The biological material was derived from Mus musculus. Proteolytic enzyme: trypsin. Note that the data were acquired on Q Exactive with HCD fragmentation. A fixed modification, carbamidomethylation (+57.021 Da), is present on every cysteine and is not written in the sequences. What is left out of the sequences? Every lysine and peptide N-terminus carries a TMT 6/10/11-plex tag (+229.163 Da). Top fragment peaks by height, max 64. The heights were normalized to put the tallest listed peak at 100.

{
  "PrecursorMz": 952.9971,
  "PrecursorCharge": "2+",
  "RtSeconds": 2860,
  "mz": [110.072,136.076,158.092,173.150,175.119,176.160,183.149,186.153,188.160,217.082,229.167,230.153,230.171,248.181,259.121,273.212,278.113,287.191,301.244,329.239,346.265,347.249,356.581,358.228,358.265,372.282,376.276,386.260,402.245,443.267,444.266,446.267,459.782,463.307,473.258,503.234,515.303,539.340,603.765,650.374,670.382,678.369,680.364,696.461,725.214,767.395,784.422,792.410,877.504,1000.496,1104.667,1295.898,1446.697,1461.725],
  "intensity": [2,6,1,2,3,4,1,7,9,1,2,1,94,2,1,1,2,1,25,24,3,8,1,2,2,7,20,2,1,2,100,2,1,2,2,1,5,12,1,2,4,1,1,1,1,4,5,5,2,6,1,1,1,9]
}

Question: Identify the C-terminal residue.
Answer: K, lysine.

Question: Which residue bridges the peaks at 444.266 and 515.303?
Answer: The gap is 71.037, which matches alanine (A), residue mass 71.037.

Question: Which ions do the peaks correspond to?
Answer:
- imm. Y, 136.076
- SE internal, 217.082
- cleaved tag, 230.171
- YN internal, 278.113
- a1, 301.244
- b1, 329.239
- y1-H2O, 358.265
- y1, 376.276
- b2, 444.266
- b3, 515.303
- y2, 539.340
- a4, 650.374
- y3, 670.382
- b4, 678.369
- y4-NH3, 767.395
- y4, 784.422
- b5, 792.410
- y6, 1000.496
- y10, 1461.725

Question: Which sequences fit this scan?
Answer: VN[+0.9840]AYNISENMYK
Match confidence: confident